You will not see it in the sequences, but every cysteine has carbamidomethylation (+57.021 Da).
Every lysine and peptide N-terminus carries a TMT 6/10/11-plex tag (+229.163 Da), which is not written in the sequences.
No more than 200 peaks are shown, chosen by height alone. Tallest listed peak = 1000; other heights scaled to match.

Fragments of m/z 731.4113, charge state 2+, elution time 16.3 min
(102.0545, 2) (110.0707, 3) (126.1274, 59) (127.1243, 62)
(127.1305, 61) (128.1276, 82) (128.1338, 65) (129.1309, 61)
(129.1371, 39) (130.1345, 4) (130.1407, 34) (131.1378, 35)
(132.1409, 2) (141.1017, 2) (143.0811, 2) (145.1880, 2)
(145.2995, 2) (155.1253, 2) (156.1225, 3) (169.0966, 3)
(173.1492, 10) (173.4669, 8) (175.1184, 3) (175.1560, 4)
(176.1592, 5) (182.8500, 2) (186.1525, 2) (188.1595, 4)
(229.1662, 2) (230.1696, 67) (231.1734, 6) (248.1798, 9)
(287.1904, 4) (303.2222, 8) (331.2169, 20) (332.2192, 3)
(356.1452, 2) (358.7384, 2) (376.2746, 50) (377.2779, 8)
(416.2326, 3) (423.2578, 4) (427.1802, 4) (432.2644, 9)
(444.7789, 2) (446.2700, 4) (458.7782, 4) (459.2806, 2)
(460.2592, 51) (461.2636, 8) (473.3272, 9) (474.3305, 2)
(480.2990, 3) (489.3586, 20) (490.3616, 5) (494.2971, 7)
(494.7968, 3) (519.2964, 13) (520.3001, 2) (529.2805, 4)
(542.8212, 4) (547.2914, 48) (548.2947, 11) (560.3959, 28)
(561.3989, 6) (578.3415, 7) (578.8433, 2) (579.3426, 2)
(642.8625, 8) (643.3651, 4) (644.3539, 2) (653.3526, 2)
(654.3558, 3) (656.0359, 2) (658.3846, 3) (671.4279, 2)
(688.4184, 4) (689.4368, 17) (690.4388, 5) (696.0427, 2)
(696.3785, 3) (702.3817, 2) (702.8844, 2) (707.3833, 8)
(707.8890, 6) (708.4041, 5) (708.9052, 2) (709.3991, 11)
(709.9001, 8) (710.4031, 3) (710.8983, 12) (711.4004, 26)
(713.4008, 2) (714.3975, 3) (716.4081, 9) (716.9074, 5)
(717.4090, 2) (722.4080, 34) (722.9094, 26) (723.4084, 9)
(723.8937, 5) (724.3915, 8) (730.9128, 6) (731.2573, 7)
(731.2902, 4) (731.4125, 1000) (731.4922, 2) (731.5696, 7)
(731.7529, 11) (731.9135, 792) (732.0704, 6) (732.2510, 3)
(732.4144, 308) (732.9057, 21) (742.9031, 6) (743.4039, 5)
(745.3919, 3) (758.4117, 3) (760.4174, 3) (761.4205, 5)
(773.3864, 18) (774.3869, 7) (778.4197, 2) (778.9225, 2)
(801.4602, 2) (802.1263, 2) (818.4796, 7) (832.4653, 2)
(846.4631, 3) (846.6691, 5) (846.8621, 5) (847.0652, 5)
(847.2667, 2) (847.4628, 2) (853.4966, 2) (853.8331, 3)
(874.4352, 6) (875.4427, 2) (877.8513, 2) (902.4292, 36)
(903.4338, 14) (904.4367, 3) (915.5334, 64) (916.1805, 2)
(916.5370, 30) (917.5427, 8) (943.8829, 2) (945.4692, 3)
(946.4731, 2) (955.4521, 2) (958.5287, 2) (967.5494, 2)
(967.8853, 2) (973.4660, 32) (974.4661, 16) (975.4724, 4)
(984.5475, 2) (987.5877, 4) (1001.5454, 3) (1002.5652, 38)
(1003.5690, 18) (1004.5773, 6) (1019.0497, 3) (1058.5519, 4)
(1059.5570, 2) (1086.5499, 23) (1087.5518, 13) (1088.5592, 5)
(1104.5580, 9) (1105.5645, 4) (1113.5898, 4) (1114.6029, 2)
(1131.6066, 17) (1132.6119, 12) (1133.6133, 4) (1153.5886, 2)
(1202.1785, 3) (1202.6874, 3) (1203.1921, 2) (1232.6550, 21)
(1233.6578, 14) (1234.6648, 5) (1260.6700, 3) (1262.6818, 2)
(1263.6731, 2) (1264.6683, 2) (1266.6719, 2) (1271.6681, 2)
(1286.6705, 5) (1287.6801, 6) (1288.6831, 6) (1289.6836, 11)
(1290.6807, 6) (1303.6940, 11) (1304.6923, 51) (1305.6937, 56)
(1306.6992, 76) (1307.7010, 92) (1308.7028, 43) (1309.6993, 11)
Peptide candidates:
* TESPEEALK (99%)
Elemental formula: C58[13C]8H110N12[15N]2O22
Precursor mass error: -3.3 ppm
Share of listed intensity explained: 55%
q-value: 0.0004
Protein match: GrpE protein homolog (CTHT_0016060, G0S257)
Species: Chaetomium thermophilum
Measured neutral mass: 1460.808 Da
Peak identities:
y1	376.2746
y2	489.3586
y3	560.3959
y4	689.4368
y5	818.4796
y6	915.5334
y7	1002.5652
y8	1131.6066
b1	331.2169
b2	460.2592
b3	547.2914
b5	773.3864
b6	902.4292
b7	973.4660
b8	1086.5499
y4-H2O	671.4279
y5-NH3	801.4602
y7-H2O	984.5475
y8-H2O	1113.5898
b3-H2O	529.2805
b7-H2O	955.4521
a1	303.2222
a2	432.2644
a3	519.2964
a5	745.3919
a6	874.4352
a7	945.4692
a8	1058.5519
precursor-H2O²⁺	722.4080
precursor²⁺	731.4125
int(PEE)	356.1452
int(PEEA)	427.1802
imm E	102.0545
whole tag	230.1696
reporter ion	126.1274
reporter ion	127.1243
reporter ion	127.1305
reporter ion	128.1276
reporter ion	128.1338
reporter ion	129.1309
reporter ion	129.1371
reporter ion	130.1345
reporter ion	130.1407
reporter ion	131.1378
reporter ion M+1	132.1409
whole tag M+1	231.1734
b1 M+1	332.2192
y1 M+1	377.2779
b2 M+1	461.2636
y2 M+1	490.3616
a3 M+1	520.3001
b3 M+1	548.2947
y3 M+1	561.3989
y4 M+1	690.4388
precursor-H2O²⁺ M+1	722.9094
precursor-H2O²⁺ M+2	723.4084
b5 M+1	774.3869
a6 M+1	875.4427
b6 M+1	903.4338
b6 M+2	904.4367
y6 M+1	916.5370
y6 M+2	917.5427
a7 M+1	946.4731
b7 M+1	974.4661
b7 M+2	975.4724
y7 M+1	1003.5690
y7 M+2	1004.5773
a8 M+1	1059.5570
b8 M+1	1087.5518
b8 M+2	1088.5592
y8-H2O M+1	1114.6029
y8 M+1	1132.6119
y8 M+2	1133.6133

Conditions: The material is from Thermochaetoides thermophila. Proteins were digested with trypsin. The instrument in this experiment was Q Exactive Plus; ions were fragmented by HCD.